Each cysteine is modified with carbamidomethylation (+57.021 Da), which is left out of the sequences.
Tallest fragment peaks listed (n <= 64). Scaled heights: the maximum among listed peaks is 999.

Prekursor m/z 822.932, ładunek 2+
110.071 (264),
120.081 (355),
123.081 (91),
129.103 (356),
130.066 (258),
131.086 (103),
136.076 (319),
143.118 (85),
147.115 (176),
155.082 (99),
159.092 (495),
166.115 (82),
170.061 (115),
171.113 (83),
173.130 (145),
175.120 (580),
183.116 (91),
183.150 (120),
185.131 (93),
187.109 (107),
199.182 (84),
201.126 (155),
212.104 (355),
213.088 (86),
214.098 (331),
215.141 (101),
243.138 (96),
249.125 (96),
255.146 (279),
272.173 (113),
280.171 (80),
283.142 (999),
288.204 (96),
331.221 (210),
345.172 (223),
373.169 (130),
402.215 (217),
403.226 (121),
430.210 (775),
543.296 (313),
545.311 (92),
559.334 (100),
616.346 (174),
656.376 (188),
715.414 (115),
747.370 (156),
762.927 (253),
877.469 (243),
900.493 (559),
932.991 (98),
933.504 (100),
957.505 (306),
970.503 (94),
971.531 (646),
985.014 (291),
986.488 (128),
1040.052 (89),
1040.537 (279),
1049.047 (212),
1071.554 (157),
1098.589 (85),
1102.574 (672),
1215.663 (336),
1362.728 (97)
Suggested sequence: [Delta:H(2)C(2)]-AGGAFLMAGQVAEQLR
Confidence in the match: good, 90%
Theoretical neutral mass: 1643.8454 Da; Share of listed intensity explained: 48%; Species: Homo sapiens
Fragment assignments:
110.071 (264) = ?,
120.081 (355) = F immonium,
123.081 (91) = ?,
129.103 (356) = ?,
130.066 (258) = ?,
131.086 (103) = ?,
136.076 (319) = ?,
143.118 (85) = internal-VA-28,
147.115 (176) = ?,
155.082 (99) = b2,
159.092 (495) = ?,
166.115 (82) = ?,
170.061 (115) = ?,
171.113 (83) = internal-VA,
173.130 (145) = ?,
175.120 (580) = y1,
183.116 (91) = ?,
183.150 (120) = ?,
185.131 (93) = ?,
187.109 (107) = ?,
199.182 (84) = ?,
201.126 (155) = ?,
212.104 (355) = b3,
213.088 (86) = ?,
214.098 (331) = ?,
215.141 (101) = ?,
243.138 (96) = ?,
249.125 (96) = ?,
255.146 (279) = a4,
272.173 (113) = ?,
280.171 (80) = ?,
283.142 (999) = b4,
288.204 (96) = y2,
331.221 (210) = ?,
345.172 (223) = ?,
373.169 (130) = ?,
402.215 (217) = a5,
403.226 (121) = ?,
430.210 (775) = b5,
543.296 (313) = b6,
545.311 (92) = y4,
559.334 (100) = ?,
616.346 (174) = y5,
656.376 (188) = ?,
715.414 (115) = y6,
747.370 (156) = ?,
762.927 (253) = ?,
877.469 (243) = ?,
900.493 (559) = y8,
932.991 (98) = ?,
933.504 (100) = ?,
957.505 (306) = ?,
970.503 (94) = ?,
971.531 (646) = y9,
985.014 (291) = ?,
986.488 (128) = ?,
1040.052 (89) = ?,
1040.537 (279) = ?,
1049.047 (212) = ?,
1071.554 (157) = ?,
1098.589 (85) = ?,
1102.574 (672) = y10,
1215.663 (336) = y11,
1362.728 (97) = y12

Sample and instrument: This one is from Homo sapiens. The sample: material: integrin adhesion complexes from keratinocytes; time: 72 h culture; extract: DTBP-crosslinked integrin adhesion complex isolation, in-gel trypsin digestion. Cleaved with trypsin. The experiment used Q Exactive HF as its mass spectrometer.